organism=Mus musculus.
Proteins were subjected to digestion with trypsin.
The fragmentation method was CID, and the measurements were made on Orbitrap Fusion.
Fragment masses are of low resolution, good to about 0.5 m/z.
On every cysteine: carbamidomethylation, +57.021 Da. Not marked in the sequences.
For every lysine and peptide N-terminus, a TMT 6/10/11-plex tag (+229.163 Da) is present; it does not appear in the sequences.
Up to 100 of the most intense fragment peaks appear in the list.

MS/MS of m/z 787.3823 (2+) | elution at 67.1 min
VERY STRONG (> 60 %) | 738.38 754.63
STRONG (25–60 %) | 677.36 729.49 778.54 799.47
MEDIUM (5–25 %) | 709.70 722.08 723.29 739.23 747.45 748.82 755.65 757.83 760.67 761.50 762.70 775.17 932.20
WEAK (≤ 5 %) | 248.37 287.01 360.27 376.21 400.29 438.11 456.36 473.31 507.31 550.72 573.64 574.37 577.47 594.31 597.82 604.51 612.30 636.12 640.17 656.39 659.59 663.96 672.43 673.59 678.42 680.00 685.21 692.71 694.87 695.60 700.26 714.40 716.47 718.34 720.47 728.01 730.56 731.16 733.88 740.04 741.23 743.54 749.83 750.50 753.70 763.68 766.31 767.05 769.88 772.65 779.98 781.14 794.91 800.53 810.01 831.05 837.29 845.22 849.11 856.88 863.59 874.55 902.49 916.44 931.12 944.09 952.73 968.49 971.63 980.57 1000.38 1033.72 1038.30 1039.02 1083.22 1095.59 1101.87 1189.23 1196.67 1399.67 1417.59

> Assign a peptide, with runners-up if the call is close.
GGYST(ph)PQTLANR (0.95)

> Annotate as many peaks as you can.
m/z 473.31: y(4)
m/z 574.37: y(5)
m/z 799.47: y(7)
m/z 980.57: y(8)
m/z 775.17: b(5)
m/z 677.36: b(5)-H3PO4
m/z 902.49: b(7)-H3PO4
m/z 1196.67: b(9)-H2O
m/z 747.45: a(5)
m/z 738.38: p-H3PO4^2+
m/z 778.54: p-H2O^2+
m/z 678.42: b(5)-H3PO4 13C
m/z 800.53: y(7) 13C

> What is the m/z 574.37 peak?
Ion y(5) is the peak at m/z 574.37: the last 5 residues (TLANR), charge 1+.

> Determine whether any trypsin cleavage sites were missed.
There are none.

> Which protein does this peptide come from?
Calcium-activated potassium channel subunit alpha-1 (Kcnma1, Q08460), residues 1057 to 1068.

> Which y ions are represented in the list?
y4, y5, y7 and y8.